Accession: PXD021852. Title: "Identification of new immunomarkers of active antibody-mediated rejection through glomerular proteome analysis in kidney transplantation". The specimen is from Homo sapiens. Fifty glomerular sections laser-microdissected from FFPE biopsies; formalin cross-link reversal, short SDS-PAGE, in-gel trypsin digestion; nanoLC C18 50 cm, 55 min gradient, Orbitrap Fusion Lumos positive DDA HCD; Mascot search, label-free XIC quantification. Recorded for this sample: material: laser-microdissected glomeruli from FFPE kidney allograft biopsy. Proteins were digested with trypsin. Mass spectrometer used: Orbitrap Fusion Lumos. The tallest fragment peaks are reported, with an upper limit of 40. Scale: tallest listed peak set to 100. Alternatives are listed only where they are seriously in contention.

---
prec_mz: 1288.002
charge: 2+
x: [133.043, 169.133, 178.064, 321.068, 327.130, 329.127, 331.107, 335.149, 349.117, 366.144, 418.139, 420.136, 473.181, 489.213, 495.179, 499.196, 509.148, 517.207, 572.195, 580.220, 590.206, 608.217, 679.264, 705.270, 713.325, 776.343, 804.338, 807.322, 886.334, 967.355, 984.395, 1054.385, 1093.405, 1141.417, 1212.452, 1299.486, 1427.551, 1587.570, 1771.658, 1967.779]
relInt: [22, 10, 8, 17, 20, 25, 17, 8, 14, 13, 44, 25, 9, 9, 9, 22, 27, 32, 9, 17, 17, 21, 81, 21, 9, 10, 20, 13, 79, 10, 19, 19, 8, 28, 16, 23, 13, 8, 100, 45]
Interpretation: STC[Carbamidomethyl]C[Carbamidomethyl]VPVPSC[Carbamidomethyl]GASASSC[Carbamidomethyl]QPSC[Carbamidomethyl]C[Carbamidomethyl]R, probability 99%
Elemental formula: C96H159N33O38S6; Theoretical neutral mass: 2573.9848 Da; Bond coverage: 16 of 22; Neutral mass: 2573.989 Da; Order not shown by the fragments: S1-C3, P8-S9, G11-A12, P19-S20, C22-R23
Fragment matches: y16 1771.658; y5 679.264; y16^2 886.334; y18 1967.779; y9 1141.417; b4 509.148; int(C[Carbamidomethyl]C[Carbamidomethyl]V) 420.136; y11 1299.486; immonium C(cam) 133.043; b5 608.217; b6 705.270; b7 804.338; y8 1054.385; y18^2 984.395; b3-H2O 331.107; int(C[Carbamidomethyl]C[Carbamidomethyl]) 321.068; b5-H2O 590.206; a5 580.220; y10 1212.452; b3 349.117; y13 1427.551; y6 807.322; y7 967.355; a7 776.343; int(SC[Carbamidomethyl]QP) 473.181; y3 495.179; y14 1587.570; y2 335.149